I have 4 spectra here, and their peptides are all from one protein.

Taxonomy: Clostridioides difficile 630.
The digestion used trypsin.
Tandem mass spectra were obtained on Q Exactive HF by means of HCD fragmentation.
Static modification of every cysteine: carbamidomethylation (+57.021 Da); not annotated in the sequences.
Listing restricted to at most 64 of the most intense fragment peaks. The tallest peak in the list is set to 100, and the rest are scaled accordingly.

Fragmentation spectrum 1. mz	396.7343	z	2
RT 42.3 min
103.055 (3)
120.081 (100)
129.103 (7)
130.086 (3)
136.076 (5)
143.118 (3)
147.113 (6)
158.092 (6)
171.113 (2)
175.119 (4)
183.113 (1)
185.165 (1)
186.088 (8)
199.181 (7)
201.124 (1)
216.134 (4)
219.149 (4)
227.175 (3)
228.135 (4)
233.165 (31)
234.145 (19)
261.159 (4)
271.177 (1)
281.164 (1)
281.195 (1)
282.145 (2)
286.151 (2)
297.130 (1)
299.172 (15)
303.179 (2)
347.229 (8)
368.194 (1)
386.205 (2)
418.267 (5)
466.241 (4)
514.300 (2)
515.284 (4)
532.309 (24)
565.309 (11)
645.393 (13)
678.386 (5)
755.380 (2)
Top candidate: FLNALSK (prob. 99%)
Fragment assignments:
147.11	y1
234.15	y2
347.23	y3
418.27	y4
532.31	y5
645.39	y6
261.16	b2
129.10	y1-H2O
130.09	y1-NH3
216.13	y2-H2O
201.12	y4-NH3++
514.30	y5-H2O
515.28	y5-NH3
233.17	a2
158.09	NA-CO internal
186.09	NA internal
228.14	LN internal
299.17	LNA internal
386.21	NALS internal
120.08	immonium F

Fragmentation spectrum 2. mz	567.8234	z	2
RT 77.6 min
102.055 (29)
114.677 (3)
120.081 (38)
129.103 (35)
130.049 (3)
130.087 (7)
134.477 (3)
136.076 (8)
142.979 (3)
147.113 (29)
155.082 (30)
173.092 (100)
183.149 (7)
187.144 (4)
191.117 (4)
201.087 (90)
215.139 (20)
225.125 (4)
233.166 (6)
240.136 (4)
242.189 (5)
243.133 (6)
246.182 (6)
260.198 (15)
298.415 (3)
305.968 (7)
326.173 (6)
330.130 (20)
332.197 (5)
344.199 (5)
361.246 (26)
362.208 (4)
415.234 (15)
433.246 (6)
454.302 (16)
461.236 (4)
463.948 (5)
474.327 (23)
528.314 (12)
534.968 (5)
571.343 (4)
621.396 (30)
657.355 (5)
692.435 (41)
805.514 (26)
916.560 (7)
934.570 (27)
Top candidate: AEELAFITIK (prob. 99%)
Fragment assignments:
147.11	y1
260.20	y2
361.25	y3
474.33	y4
621.40	y5
692.44	y6
805.51	y7
934.57	y8
201.09	b2
330.13	b3
129.10	y1-H2O
130.09	y1-NH3
242.19	y2-H2O
916.56	y8-H2O
173.09	a2
187.14	IT-CO internal
215.14	IT internal
225.13	EL-H2O internal
243.13	EL internal
332.20	LAF internal
344.20	FIT-H2O internal
362.21	FIT internal
433.25	AFIT internal
461.24	ELAF internal
102.06	immonium E
120.08	immonium F

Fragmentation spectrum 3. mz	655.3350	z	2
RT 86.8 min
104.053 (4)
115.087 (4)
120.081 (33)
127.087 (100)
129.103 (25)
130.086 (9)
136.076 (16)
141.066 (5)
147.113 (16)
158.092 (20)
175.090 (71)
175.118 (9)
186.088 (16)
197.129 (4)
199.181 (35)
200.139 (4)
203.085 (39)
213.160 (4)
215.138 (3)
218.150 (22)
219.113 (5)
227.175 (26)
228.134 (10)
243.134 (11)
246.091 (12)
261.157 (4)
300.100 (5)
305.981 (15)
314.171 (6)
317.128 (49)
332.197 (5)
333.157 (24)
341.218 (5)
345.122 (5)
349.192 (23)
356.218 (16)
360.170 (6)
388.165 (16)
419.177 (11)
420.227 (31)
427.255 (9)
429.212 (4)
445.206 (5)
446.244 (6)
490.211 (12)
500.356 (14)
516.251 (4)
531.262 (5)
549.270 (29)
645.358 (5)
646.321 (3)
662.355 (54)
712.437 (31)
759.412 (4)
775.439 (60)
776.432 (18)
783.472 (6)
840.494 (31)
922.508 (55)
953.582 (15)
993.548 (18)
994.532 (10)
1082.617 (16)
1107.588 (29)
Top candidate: AMNAFLLEAMAK (prob. 99%)
Fragment assignments:
147.11	y1
218.15	y2
349.19	y3
420.23	y4
549.27	y5
662.36	y6
775.44	y7
922.51	y8
993.55	y9
1107.59	y10
203.09	b2
317.13	b3
388.17	b4
129.10	y1-H2O
130.09	y1-NH3
200.14	y2-H2O
531.26	y5-H2O
300.10	b3-NH3
175.09	a2
360.17	a4
158.09	NA-CO internal
186.09	NA internal
215.14	LE-CO internal
219.11	AF internal
243.13	LE internal
246.09	MN internal
314.17	LEA internal
332.20	AFL internal
333.16	NAF internal
427.26	LLEA internal
446.24	NAFL internal
104.05	immonium M
120.08	immonium F
Probable co-eluting peptide: LLELGAPDIIVR [z=2] - y1 175.12, b2 227.18, b3 356.22, y4 500.36, y6 712.44, y7 783.47, y8 840.49, y9 953.58, y10 1082.62

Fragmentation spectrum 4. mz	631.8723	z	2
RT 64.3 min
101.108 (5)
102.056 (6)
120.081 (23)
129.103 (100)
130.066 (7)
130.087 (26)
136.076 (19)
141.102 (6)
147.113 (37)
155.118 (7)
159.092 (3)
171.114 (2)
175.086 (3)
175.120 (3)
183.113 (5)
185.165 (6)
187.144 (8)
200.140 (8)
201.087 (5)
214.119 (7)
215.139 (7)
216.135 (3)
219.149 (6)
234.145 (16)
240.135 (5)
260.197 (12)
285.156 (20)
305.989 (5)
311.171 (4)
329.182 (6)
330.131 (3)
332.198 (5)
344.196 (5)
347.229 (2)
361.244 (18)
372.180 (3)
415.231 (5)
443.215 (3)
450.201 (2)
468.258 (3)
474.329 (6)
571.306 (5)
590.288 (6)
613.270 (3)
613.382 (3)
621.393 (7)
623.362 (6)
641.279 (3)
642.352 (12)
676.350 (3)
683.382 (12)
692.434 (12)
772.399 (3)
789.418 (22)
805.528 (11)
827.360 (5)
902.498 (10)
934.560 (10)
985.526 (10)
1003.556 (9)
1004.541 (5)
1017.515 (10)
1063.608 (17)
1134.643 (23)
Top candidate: KAEELAFITIK (prob. 99%)
Fragment assignments:
147.11	y1
260.20	y2
361.24	y3
474.33	y4
621.39	y5
692.43	y6
805.53	y7
934.56	y8
1063.61	y9
1134.64	y10
200.14	b2
329.18	b3
571.31	b5
642.35	b6
789.42	b7
902.50	b8
1003.56	b9
129.10	y1-H2O
130.09	y1-NH3
183.11	b2-NH3
311.17	b3-H2O
985.53	b9-H2O
101.11	a1
623.36	p-NH3++
187.14	IT-CO internal
201.09	AE internal
215.14	IT internal
330.13	AEE internal
332.20	LAF internal
372.18	EEL internal
443.22	AEEL internal
102.06	immonium E
120.08	immonium F

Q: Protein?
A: Tetratricopeptide repeat protein (CD630_07140, Q189R1).

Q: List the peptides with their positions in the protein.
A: KAEELAFITIK (12-22), AEELAFITIK (13-22), FLNALSK (89-95), AMNAFLLEAMAK (161-172).

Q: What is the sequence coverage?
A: 30 of the 380 residues, or 8%.